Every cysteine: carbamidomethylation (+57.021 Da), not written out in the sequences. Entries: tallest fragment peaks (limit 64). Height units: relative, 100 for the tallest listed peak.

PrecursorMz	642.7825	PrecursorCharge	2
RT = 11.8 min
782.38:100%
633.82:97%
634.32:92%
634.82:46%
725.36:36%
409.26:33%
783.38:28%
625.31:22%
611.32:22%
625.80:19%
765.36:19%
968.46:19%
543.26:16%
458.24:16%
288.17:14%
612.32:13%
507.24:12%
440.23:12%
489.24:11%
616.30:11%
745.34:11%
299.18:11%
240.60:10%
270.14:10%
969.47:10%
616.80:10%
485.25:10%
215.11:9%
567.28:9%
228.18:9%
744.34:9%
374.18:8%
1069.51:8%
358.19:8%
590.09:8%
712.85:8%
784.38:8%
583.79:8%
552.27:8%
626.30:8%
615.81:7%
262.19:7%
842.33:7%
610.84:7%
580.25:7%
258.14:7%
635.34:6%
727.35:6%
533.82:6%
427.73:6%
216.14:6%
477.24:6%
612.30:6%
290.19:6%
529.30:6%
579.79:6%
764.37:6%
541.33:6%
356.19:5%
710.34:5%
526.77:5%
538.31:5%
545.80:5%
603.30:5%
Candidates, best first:
#1 QSTWGNSDFSR | firm, 99%
Chemical formula: C54H77N17O20
Theoretical neutral mass: 1283.5531 Da
Intensity explained: 47%
Bonds covered: 7 of 10
Protein match: Putative aldehyde dehydrogenase-like protein YHR039C (MSC7, P38694)
Residues: 145-155
Species: Saccharomyces cerevisiae
Neutral mass: 1283.550 Da
Peptide ends: one end was not made by the enzyme
Labelled peaks:
782.38:100% [y7]
633.82:97% [parent-H2O^2]
634.32:92% [unassigned]
634.82:46% [unassigned]
725.36:36% [y6]
409.26:33% [y3]
783.38:28% [y7 isotope]
625.31:22% [unassigned]
611.32:22% [y5]
625.80:19% [unassigned]
765.36:19% [y7-NH3]
968.46:19% [y8]
543.26:16% [b5-NH3]
458.24:16% [unassigned]
288.17:14% [unassigned]
612.32:13% [unassigned]
507.24:12% [y4-NH3]
440.23:12% [unassigned]
489.24:11% [unassigned]
616.30:11% [unassigned]
745.34:11% [unassigned]
299.18:11% [b3-H2O]
240.60:10% [unassigned]
270.14:10% [unassigned]
969.47:10% [y8 isotope]
616.80:10% [unassigned]
485.25:10% [b4-H2O]
215.11:9% [unassigned]
567.28:9% [unassigned]
228.18:9% [unassigned]
744.34:9% [b7-NH3]
374.18:8% [unassigned]
1069.51:8% [y9]
358.19:8% [unassigned]
590.09:8% [unassigned]
712.85:8% [unassigned]
784.38:8% [unassigned]
583.79:8% [unassigned]
552.27:8% [unassigned]
626.30:8% [unassigned]
615.81:7% [unassigned]
262.19:7% [y2]
842.33:7% [unassigned]
610.84:7% [unassigned]
580.25:7% [unassigned]
258.14:7% [unassigned]
635.34:6% [unassigned]
727.35:6% [unassigned]
533.82:6% [unassigned]
427.73:6% [unassigned]
216.14:6% [b2]
477.24:6% [unassigned]
612.30:6% [y5 isotope]
290.19:6% [unassigned]
529.30:6% [unassigned]
579.79:6% [unassigned]
764.37:6% [y7-H2O]
541.33:6% [unassigned]
356.19:5% [unassigned]
710.34:5% [unassigned]
526.77:5% [unassigned]
538.31:5% [unassigned]
545.80:5% [unassigned]
603.30:5% [unassigned]

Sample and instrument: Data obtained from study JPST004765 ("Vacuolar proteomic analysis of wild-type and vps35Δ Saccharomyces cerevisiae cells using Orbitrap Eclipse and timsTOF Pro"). Material from Saccharomyces cerevisiae was analysed. Label-free proteomics of vacuoles isolated from wild-type and vps35Δ (retromer-deficient) Saccharomyces cerevisiae BY4741 cells harvested at stationary phase. The aim is to identify retromer cargoes that accumulate on vacuoles when retromer fails and that promote vacuolar membrane curvature linked to lipid droplet degradation. Sample conditions: strain: BY4741; material: isolated vacuoles; genotype: wild type; time: stationary phase. The digestion used trypsin. Fragments were measured at unit resolution, so match them within 0.5 m/z.